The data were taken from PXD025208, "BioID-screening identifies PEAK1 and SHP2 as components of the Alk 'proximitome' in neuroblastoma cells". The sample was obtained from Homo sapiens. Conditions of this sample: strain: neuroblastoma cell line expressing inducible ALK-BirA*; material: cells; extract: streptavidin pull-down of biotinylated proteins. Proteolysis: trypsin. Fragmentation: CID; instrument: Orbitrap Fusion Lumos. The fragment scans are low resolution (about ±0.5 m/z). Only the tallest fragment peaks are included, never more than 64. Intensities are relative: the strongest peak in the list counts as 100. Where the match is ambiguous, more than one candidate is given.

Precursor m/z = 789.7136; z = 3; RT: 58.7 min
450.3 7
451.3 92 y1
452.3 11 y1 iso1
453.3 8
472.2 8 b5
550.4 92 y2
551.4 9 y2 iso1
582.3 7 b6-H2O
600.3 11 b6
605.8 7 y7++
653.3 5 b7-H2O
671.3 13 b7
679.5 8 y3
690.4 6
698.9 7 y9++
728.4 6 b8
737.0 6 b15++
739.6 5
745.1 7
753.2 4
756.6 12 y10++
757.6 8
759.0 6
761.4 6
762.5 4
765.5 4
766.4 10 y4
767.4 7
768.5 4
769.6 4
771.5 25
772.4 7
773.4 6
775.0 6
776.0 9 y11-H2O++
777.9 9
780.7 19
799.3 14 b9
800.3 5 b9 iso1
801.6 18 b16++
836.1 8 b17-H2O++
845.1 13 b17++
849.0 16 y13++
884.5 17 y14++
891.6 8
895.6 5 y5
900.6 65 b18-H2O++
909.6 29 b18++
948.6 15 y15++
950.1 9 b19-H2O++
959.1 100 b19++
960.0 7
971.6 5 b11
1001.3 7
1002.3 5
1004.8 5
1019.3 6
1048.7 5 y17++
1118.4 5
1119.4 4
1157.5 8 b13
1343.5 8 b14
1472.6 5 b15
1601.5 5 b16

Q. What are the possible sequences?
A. AEASIQAGAGDGEWEESEVK[TMTpro] (confidence 99%)